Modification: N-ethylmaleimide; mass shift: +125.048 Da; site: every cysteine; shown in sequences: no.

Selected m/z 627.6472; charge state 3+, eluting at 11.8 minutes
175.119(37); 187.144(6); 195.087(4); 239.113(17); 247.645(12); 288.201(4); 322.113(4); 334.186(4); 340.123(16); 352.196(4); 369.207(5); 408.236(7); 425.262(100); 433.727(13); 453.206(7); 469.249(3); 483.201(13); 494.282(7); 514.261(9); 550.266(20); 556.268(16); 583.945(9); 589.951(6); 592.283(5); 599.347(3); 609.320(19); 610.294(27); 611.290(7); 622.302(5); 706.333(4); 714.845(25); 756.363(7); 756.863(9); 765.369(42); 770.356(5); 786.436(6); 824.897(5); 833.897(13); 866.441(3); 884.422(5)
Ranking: {"ITHTGQVYDEKDYRR": "near certain, 99%"}
Mods: none
Molecular formula: C81H125N25O27
Theoretical neutral mass: 1879.9177 Da
Error: +1.1 ppm
Cleavages seen: 8 of 14
Species: Rattus norvegicus
Measured neutral mass: 1879.920 Da
Order taken from the database: G5-Q6, V7-D9, E10-D12, Y13-R14
Fragment ions: 175.12 (y1), 187.14 (a2), 239.11 (int. TH), 247.65 (y3²⁺), 334.19 (b3-H2O), 352.20 (b3), 433.73 (y6²⁺), 494.28 (y3), 556.27 (y13³⁺), 589.95 (y14³⁺), 592.28 (y4-NH3), 622.30 (y9²⁺), 706.33 (y11-NH3²⁺), 714.85 (y11²⁺), 756.36 (y12-H2O²⁺), 756.86 (y12-H2O²⁺ isotope), 765.37 (y12²⁺), 824.90 (y13-H2O²⁺), 833.90 (y13²⁺), 866.44 (y6), 884.42 (y14²⁺)

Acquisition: The biological source of the sample is Rattus norvegicus. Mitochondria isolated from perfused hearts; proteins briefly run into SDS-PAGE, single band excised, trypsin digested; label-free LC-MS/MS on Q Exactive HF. Digestion of the proteins employed trypsin. Instrument: Q Exactive HF.